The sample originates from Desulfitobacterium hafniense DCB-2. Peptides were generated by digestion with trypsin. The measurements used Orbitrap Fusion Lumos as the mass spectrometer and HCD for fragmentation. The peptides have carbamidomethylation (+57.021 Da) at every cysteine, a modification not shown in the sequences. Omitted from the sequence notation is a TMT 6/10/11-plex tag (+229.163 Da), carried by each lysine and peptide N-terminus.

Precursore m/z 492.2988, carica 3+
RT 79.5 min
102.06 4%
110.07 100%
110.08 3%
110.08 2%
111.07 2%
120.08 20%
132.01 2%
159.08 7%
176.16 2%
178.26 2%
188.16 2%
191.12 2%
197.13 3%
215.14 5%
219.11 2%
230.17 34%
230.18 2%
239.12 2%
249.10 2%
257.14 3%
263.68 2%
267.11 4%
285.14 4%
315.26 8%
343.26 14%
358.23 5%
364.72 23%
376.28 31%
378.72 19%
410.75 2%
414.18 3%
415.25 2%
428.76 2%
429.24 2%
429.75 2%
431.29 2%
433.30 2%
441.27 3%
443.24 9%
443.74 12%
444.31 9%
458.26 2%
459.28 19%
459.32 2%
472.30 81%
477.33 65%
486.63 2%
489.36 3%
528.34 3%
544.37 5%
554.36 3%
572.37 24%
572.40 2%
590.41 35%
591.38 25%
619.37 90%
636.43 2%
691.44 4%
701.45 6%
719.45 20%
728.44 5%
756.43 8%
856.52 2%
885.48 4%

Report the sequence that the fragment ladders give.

In neutral form, the 3+ precursor at m/z 492.2988 has a mass of 1473.875 Da.

y series from the C-terminal end, starting value H2O + H+ (19.018):
y1 376.28: +357.26 = K(+229.16)
y2 477.33: +101.05 = T
y3 590.41: +113.08 = L/I
y4 719.45: +129.04 = E
y5 856.52: +137.07 = H
Subtracting the last y ion from MH+: 618.36 = a stretch that the mass alone does not identify

b series, read from the N-terminus, beginning at a proton (1.007):
b1 343.26: +342.25 = L/I with the terminal +229.16
b2 472.30: +129.04 = E
b3 619.37: +147.07 = F
b4 756.43: +137.06 = H
b5 885.48: +129.05 = E
From the end of the b ladder to the whole peptide (MH+, less water): 571.39 = a stretch that the mass alone does not identify

Matched peptide: IEFHEITK. Calculated mass: 1473.860 Da. These steps cannot tell L from I.

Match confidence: 99%
Annotation: 102.06 is E immonium | 110.07 is H immonium | 120.08 is F immonium | 197.13 is internal-IT-H2O | 215.14 is internal-IT | 230.17 is cleaved tag | 239.12 is internal-HE-CO | 249.10 is internal-HE-H2O | 257.14 is internal-FH-CO | 267.11 is internal-HE | 285.14 is internal-FH | 315.26 is a1+ | 343.26 is b1+ | 376.28 is y1+ | 378.72 is b4++ | 414.18 is internal-EFH | 428.76 is y5++ | 443.24 is b5++ | 444.31 is a2+ | 459.32 is y2-H2O+ | 472.30 is b2+ | 477.33 is y2+ | 572.40 is y3-H2O+ | 590.41 is y3+ | 591.38 is a3+ | 619.37 is b3+ | 701.45 is y4-H2O+ | 719.45 is y4+ | 728.44 is a4+ | 756.43 is b4+ | 856.52 is y5+ | 885.48 is b5+